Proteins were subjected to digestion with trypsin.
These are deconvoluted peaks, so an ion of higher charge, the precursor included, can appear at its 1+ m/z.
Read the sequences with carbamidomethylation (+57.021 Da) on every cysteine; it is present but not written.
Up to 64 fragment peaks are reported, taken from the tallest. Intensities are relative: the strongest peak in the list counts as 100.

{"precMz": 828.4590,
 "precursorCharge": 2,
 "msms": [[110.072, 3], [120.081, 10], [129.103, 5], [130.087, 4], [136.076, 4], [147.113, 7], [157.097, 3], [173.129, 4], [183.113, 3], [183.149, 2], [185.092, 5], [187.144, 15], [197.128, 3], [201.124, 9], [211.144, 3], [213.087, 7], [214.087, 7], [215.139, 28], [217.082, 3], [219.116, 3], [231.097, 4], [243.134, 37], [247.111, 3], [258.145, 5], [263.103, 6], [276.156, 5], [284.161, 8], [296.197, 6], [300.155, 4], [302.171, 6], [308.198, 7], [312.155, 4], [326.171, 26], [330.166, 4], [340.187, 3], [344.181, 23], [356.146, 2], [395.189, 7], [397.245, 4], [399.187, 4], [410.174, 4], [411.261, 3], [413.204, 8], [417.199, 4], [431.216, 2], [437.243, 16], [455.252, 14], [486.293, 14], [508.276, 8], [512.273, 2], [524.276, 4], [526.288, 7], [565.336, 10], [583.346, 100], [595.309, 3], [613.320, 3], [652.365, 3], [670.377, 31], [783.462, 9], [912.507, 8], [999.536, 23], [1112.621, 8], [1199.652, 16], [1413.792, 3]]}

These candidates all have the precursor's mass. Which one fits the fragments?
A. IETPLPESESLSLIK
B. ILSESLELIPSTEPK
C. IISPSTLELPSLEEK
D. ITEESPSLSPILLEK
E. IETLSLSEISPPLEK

The answer is IETLSLSEISPPLEK, option E. Series b and y, matched ions: 4 for A, 1 for B, 3 for C, 4 for D and 13 for E.

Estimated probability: 0.99
Peak identities: 583.346 [y5], 243.134 [b2], 670.377 [y6], 215.139 [a2], 326.171 [b3-H2O], 344.181 [b3], 999.536 [y9], 437.243 [PPLE internal], 1199.652 [y11], 486.293 [y4], 565.336 [y5-H2O], 783.462 [y7], 201.124 [LS internal], 1112.621 [y10], 912.507 [y8], 284.161 [TLS-H2O internal], 213.087 [ET-H2O internal], 526.288 [b5-H2O], 308.198 [PPL internal], 147.113 [y1], 302.171 [TLS internal], 129.103 [y1-H2O], 276.156 [y2], 185.092 [SP internal], 258.145 [y2-H2O], 173.129 [LS-CO internal], 231.097 [ET internal], 330.166 [LSE internal], 130.087 [y1-NH3], 312.155 [LSE-H2O internal], 417.199 [SLSE internal], 652.365 [y6-H2O], 211.144 [PL internal], 340.187 [PLE internal], 183.113 [LS-H2O internal], 157.097 [SP-CO internal], 1413.792 [y13], 217.082 [SE internal], 183.149 [PL-CO internal], 431.216 [ETLS internal]